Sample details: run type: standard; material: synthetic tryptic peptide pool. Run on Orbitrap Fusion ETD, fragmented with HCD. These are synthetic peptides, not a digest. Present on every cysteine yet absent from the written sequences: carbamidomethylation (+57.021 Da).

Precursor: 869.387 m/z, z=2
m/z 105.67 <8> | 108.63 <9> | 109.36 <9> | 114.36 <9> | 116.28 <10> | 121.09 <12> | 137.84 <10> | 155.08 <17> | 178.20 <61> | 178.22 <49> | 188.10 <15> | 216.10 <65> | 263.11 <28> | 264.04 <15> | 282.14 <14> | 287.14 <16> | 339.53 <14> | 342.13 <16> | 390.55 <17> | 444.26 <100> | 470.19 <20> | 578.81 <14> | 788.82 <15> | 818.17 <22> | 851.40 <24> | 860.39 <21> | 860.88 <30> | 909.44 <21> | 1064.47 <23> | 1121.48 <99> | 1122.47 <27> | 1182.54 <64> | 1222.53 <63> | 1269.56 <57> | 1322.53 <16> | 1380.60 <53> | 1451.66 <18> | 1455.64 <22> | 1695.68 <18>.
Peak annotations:
- 444.26: y_4
- 1064.47: y_10
- 1121.48: y_11
- 1222.53: y_12
- 1380.60: y_14
- 1451.66: y_15
- 216.10: b_2
- 287.14: b_3
- 188.10: a_2
- 860.39: precursor-H2O(2+)
- 860.88: precursor-NH3(2+)
- 1122.47: y_11 13C
Peptide: NTAAGTTGGGSCCVPTAR
Confidence: 0.90
Modified residues: only the fixed ones; Theoretical neutral mass: 1736.7570 Da; Explained intensity: 47%; Observed mass: 1736.759 Da; Cleavage: one end was not made by the enzyme